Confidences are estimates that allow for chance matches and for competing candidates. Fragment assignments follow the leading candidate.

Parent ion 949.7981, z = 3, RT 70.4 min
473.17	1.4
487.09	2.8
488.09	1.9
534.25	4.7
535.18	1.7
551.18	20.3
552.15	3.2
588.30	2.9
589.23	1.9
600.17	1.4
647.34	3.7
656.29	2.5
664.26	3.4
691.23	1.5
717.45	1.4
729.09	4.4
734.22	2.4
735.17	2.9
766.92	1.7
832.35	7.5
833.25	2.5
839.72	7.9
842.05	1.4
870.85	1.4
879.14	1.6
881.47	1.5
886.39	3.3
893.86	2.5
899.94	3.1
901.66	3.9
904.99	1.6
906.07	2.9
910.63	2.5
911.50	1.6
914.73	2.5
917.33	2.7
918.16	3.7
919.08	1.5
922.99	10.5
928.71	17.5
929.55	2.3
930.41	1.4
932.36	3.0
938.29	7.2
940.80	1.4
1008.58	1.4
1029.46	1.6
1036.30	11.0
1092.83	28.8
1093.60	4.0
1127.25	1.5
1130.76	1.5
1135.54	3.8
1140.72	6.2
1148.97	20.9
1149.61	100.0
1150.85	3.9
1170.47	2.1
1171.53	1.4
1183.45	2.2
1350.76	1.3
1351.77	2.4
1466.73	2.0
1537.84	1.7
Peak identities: 551.18 -> y5+, 664.26 -> y6+ +L, 1170.47 -> y11+, 901.66 -> y16++, 588.30 -> b3+ +[TMT6plex]-END, 832.35 -> b5+ +ED, 1183.45 -> b8+ +DVH, 656.29 -> b9++ +Q, 839.72 -> b12++ +RPL, 1036.30 -> b16++, 1092.83 -> b17++ +L, 1148.97 -> b18++ +L, 534.25 -> y5-NH3+, 535.18 -> y5-NH3+ iso1, 552.15 -> y5+ iso1, 1171.53 -> y11+ iso1
Candidates:
#1 [TMT6plex]-ENDEDDVHQRPLPQPALLPM[Oxidation]SSN (confident, 99%)
Modified residues: a TMT 6/10/11-plex tag on the N-terminus and oxidation on M20; Precursor error: +0.6 ppm; Explained intensity: 34%; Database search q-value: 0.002; Species: Homo sapiens; Observed mass: 2846.372 Da

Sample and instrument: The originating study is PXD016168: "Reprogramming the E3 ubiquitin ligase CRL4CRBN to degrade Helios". organism=Homo sapiens. The sample: run type: fraction series; strain: Jurkat; material: cells; health: T-cell acute lymphoblastic leukemia cell line; time: 4 hours; tmt channels: vehicle (DMSO) x3, ALV1 1 µM, ALV2 1 µM; fraction: 1. The protease here was trypsin. Instrument: Orbitrap Fusion Lumos, CID. MS2 resolution: low (0.5 m/z tolerance).